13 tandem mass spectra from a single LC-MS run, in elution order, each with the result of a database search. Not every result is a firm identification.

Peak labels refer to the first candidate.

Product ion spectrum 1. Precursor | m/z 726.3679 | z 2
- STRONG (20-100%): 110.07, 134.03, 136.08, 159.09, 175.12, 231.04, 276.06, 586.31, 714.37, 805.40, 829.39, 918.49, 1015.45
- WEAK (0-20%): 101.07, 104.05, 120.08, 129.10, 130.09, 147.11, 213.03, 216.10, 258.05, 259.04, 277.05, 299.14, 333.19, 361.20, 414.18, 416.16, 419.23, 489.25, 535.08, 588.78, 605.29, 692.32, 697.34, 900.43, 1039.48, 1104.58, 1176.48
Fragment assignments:
immonium Q	101.07
immonium M	104.05
y1-H2O	129.10
y1-NH3	130.09
y1	147.11
b4-H2O	416.16
y5	419.23
y7	605.29
y8	692.32
y9	805.40
y10	918.49
Top hit: MSQSVIISGESGAGK isolated at M+1
How sure: very high
Theoretical neutral mass: 1449.7133 Da

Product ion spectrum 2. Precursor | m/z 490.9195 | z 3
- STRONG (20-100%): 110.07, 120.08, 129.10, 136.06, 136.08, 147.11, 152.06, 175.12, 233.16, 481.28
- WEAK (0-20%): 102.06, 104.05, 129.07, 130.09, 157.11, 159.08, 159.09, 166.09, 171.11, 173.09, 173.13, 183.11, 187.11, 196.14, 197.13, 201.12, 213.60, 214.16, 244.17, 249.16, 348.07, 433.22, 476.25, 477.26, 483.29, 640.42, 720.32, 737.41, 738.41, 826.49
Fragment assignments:
immonium E	102.06
immonium H	110.07
immonium F	120.08
y1-H2O	129.10
y1-NH3	130.09
y1	147.11
b3	433.22
Top hit: RFEIPDEEHGLK isolated at M+1
How sure: very low
Could also be: NIIHGSDSVKSADK (very low)

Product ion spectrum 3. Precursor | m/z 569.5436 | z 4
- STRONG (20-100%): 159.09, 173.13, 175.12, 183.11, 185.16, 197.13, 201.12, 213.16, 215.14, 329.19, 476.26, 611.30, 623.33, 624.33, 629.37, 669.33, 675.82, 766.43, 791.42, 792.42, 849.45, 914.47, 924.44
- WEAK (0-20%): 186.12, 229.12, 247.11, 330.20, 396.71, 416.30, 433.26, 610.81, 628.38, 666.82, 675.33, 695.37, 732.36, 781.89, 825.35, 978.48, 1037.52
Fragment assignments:
y1	175.12
a2	185.16
b2	213.16
y10++	610.81
y5	629.37
y11-NH3++	666.82
y11++	675.33
b7-NH3	695.37
y6	766.43
y13++	781.89
b10-NH3	1037.52
Top hit: LVEVN[Deamidated]GVNVESETHHQVVQR isolated at M+1
How sure: high
Theoretical neutral mass: 2273.1400 Da

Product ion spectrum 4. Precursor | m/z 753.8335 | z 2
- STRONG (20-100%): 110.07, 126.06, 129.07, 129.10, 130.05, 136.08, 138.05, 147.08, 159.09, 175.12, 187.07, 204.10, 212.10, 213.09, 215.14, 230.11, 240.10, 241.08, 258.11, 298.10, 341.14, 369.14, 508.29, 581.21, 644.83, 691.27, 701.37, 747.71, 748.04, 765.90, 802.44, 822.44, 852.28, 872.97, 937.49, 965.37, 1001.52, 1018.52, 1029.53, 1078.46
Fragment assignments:
y1-H2O	129.10
y7	691.27
y8	852.28
y9	965.37
y10	1078.46
Top hit: SGANVLIC[Carboxymethyl]GPN[Deamidated]GC[Carboxymethyl]GK
How sure: moderate

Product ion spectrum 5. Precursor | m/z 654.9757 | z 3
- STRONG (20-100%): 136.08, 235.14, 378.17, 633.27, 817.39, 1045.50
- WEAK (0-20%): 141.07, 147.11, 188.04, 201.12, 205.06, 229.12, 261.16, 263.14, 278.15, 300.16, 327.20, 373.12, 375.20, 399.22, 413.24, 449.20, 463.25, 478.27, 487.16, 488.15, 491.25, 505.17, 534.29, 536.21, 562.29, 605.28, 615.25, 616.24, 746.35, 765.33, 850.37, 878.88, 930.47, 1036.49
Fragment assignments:
immonium Y	136.08
y1	147.11
y5	765.33
y8	1036.49
Top hit: KGTDIM[Oxidation]YTGTLDC[Carboxymethyl]WRK isolated at M+1
How sure: very low

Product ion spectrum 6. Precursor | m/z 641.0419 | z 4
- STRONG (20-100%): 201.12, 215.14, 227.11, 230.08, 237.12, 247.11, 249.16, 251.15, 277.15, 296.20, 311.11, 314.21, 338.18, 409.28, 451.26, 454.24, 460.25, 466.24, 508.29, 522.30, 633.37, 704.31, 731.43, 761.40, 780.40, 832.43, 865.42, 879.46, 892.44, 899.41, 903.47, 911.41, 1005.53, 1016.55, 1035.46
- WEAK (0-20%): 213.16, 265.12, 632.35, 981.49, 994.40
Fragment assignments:
y2	227.11
b2	251.15
b3	338.18
b4	451.26
y4	454.24
b5	508.29
y19+++	704.31
b10	1035.46
Top hit: LHSLGPEDEGVYHC[Carboxymethyl]APSAWVQHA
How sure: moderate

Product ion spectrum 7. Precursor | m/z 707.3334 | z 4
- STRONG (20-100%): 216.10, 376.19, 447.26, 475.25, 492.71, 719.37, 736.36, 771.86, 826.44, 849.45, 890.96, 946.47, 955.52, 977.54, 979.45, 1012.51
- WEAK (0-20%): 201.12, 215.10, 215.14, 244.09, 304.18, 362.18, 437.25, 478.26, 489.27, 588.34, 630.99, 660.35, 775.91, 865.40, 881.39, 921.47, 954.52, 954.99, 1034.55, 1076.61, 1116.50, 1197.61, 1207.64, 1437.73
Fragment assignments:
b8++	492.71
y5	736.36
y12++	771.86
y6	865.40
y7	979.45
y8	1116.50
Top hit: ALKC[Carboxymethyl]EEHDVSLPLSEHNEPWFMR isolated at M+1
How sure: high
Theoretical neutral mass: 2824.2949 Da

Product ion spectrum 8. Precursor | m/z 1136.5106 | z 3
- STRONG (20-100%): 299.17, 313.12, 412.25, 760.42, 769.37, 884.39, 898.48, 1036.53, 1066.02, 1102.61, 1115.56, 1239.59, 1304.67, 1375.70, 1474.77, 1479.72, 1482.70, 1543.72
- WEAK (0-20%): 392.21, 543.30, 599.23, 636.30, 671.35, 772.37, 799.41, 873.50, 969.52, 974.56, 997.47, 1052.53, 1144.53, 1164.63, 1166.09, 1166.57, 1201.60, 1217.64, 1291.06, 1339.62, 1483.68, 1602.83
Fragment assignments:
y2	313.12
b20++	1066.02
b21++	1115.56
b22++	1166.09
b23++	1201.60
b25++	1339.62
b13-H2O	1479.72
Top hit: ILDEDKESTFGYVHGVSGPVVTAC[Carboxymethyl]DM[Oxidation]AGAAMY
How sure: low

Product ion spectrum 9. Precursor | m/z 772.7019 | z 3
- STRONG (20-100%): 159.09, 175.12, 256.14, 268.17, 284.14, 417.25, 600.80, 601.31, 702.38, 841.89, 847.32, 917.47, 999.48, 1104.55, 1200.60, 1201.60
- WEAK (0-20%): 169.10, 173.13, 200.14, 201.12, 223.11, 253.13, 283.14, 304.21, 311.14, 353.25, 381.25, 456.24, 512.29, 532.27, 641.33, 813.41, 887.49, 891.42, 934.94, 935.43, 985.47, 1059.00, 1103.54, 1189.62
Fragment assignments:
immonium W	159.09
y1	175.12
int. PAV	268.17
y3	417.25
y4	532.27
y10++	600.80
y10++ 13C	601.31
y11-H2O++	641.33
y6	702.38
y7-NH3	813.41
b9	847.32
y8	917.47
y9	1103.54
y9 13C	1104.55
y10	1200.60
y10 13C	1201.60
Top hit: GSAGDC[Carboxymethyl]LANPAVPWSQGIDIER isolated at M+2
How sure: high
Theoretical neutral mass: 2313.0696 Da

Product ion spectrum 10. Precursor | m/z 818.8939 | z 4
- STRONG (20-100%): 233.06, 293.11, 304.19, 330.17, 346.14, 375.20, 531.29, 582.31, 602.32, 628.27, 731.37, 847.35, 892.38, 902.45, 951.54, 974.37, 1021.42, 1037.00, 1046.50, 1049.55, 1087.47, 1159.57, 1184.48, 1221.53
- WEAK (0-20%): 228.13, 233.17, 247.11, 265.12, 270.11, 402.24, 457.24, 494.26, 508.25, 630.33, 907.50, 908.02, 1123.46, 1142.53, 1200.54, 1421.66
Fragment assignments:
y16++	902.45
b7	974.37
y19++	1037.00
b8	1087.47
b9	1200.54
Top hit: C[Carboxymethyl]VFDHWQILPGDPFDNTSRPSQVVAETR
How sure: low

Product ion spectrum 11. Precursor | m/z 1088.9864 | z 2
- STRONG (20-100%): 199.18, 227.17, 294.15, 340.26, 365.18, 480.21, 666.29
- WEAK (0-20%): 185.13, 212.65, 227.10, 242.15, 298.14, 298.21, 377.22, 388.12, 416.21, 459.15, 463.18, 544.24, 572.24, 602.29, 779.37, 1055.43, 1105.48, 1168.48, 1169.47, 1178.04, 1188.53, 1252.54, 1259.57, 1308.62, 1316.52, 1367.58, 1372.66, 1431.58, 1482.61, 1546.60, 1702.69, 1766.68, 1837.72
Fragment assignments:
int. LA	185.13
a2	199.18
b2	227.17
int. LAG	242.15
y2	294.15
int. LLA	298.21
b3	340.26
y3	365.18
y4-CH4SO	416.21
y4-NH3	463.18
y4	480.21
y5-CH4SO	602.29
y5	666.29
y6	779.37
y8	1055.43
y9	1169.47
y10	1316.52
y11	1431.58
y12	1546.60
y14	1766.68
y15	1837.72
Top hit: LLLAGYDDFNC[Carboxymethyl]N[Deamidated]IWDAM[Oxidation]K
How sure: moderate
Could also be: LLLAGYDDFN[Deamidated]C[Carboxymethyl]NIWDAM[Oxidation]K (very low)

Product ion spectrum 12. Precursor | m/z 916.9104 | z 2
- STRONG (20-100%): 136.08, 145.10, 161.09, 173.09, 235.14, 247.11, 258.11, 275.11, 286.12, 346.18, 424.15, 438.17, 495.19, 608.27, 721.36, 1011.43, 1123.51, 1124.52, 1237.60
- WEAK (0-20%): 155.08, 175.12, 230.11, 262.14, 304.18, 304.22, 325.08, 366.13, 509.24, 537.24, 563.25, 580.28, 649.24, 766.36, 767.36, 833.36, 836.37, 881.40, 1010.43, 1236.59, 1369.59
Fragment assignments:
immonium Y	136.08
int. AT-CO	145.10
int. AT-H2O	155.08
y2	161.09
int. AT	173.09
int. EQ-CO	230.11
a2	247.11
int. EQ	258.11
y3	262.14
b2	275.11
int. C[Carboxymethyl]Y	325.08
int. C[Carboxymethyl]YV	424.15
b3	438.17
int. C[Carboxymethyl]YVA	495.19
b4	537.24
a5	580.28
b5	608.27
b6	721.36
b11	1369.59
Top hit: LC[Carboxymethyl]YVALDFEQEMATAA
How sure: very high
Theoretical neutral mass: 1831.8008 Da

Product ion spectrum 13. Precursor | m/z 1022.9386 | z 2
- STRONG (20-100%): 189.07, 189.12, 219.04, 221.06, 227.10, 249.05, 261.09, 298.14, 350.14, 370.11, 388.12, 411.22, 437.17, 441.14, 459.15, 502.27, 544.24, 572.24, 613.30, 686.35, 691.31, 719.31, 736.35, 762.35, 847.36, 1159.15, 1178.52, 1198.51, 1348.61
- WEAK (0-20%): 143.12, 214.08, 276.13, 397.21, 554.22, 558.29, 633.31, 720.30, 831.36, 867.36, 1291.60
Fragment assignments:
int. GM	189.07
y2	189.12
int. C[Carboxymethyl]G	219.04
int. SC[Carboxymethyl]-CO	221.06
int. PE	227.10
int. SC[Carboxymethyl]	249.05
int. ME	261.09
int. FQ	276.13
int. PEA	298.14
y3	350.14
b3-H2O	370.11
b3	388.12
int. PEAL	411.22
y4	437.17
b4-H2O	441.14
b4	459.15
int. PSFLG	502.27
a5	544.24
b5-H2O	554.22
int. PEALF	558.29
b5	572.24
int. PSFLGM	633.31
int. PEALFQ	686.35
a6	691.31
b6	719.31
b7	847.36
y8	867.36
b10	1178.52
y11	1198.51
b11	1291.60
b12	1348.61
Top hit: C[Carboxymethyl]PEALFQPSFLGMESC[Carboxymethyl]GI
How sure: very high
Theoretical neutral mass: 2043.8628 Da

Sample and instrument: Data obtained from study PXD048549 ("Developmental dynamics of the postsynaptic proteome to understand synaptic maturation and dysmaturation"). Species listed for the study: Callithrix jacchus and Mus musculus. The study tracks how the protein composition of the postsynaptic density changes during brain development in mice (2 to 12 weeks) and common marmosets (0 to 24 months) using label-free proteomics of purified postsynaptic density fractions. This dataset holds a single marmoset brain run, so it supports no within-dataset comparison. Sample conditions: health: normal; time: adult; extract: postsynaptic density fraction. Digest: trypsin. Mass spectrometer: Q Exactive HF-X. Fragmentation method: HCD.